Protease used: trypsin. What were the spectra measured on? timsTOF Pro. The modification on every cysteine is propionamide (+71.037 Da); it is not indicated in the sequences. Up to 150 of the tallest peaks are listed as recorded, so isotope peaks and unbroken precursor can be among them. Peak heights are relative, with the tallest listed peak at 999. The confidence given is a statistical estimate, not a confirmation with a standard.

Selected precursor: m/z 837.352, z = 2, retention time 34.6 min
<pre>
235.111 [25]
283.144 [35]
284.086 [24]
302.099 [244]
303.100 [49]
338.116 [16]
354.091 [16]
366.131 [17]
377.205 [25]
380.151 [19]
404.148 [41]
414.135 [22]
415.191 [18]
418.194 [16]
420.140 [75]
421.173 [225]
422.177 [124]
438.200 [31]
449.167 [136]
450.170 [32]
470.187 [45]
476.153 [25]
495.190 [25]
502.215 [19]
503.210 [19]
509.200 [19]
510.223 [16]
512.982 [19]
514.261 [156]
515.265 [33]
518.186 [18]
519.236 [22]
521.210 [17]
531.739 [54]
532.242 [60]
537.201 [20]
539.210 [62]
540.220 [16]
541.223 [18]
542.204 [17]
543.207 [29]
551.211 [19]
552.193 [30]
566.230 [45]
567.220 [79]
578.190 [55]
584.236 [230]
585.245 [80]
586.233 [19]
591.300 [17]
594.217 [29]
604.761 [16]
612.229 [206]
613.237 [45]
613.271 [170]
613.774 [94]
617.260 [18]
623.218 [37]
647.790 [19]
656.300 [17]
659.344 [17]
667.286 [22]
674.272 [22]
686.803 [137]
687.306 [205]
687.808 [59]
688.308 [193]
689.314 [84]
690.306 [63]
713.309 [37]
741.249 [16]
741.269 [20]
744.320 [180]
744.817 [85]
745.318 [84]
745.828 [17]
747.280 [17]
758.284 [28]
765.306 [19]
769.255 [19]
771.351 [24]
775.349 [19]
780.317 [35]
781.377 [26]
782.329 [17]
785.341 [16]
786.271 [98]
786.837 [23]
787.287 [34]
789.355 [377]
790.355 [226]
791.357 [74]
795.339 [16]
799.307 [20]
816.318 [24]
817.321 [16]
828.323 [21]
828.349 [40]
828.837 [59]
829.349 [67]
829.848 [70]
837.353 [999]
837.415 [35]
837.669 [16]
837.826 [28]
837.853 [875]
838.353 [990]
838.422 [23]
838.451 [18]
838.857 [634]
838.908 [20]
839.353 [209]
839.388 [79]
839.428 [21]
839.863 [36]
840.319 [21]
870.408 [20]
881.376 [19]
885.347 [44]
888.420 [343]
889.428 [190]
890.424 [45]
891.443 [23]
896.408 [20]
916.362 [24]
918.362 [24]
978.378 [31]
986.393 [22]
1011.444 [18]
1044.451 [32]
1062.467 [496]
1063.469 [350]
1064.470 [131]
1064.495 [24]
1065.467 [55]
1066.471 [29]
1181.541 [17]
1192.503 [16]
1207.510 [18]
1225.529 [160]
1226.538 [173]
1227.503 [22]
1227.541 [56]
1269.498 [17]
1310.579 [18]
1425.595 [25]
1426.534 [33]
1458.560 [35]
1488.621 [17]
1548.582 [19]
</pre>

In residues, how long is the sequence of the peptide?
Length: 13 residues.

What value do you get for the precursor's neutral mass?
That works out to 1672.689 Da: (m/z − 1.00728) × 2.

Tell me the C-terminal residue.
That is lysine (K).

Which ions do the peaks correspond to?
377.205: y3+, 514.261: y4+, 789.355: y6+, 888.420: y7+, 1062.467: y8+, 531.739: y8++, 1225.529: y9+, 613.271: y9++, 686.803: y10++, 744.320: y11++, 302.099: b3+, 449.167: b4+, 612.229: b5+, 786.271: b6+, 885.347: b7+, 986.393: b8+, 1426.534: b11+, 771.351: y6-H2O+, 870.408: y7-H2O+, 1044.451: y8-H2O+, 1207.510: y9-H2O+, 604.761: y9-NH3++, 284.086: b3-H2O+, 594.217: b5-H2O+, 421.173: a4+, 584.236: a5+, 758.284: a6+, 828.349: p-H2O++, 828.837: p-NH3++, 837.353: p++, 338.116: int. YC, 542.204: int. TCHE, 303.100: b3+ 13C, 422.177: a4+ 13C, 450.170: b4+ 13C, 515.265: y4+ 13C, 532.242: y8++ 13C, 613.237: b5+ 13C, 613.774: y9++ 13C, 687.306: y10++ 13C, 687.808: y10++ 13C2, 744.817: y11++ 13C, 745.318: y11++ 13C2, 790.355: y6+ 13C, 791.357: y6+ 13C2, 889.428: y7+ 13C, 890.424: y7+ 13C2, 1063.469: y8+ 13C, 1064.470: y8+ 13C2, 1065.467: y8+ 13C3, 1226.538: y9+ 13C, 1227.541: y9+ 13C2

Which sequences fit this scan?
#1 GEDFYCVTCHETK, very strong

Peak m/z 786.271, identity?
That peak, m/z 786.271, is b6+: the first 6 residues (GEDFYC), charge 1+.

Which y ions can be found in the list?
y3, y4, y6, y7, y8, y9, y10 and y11.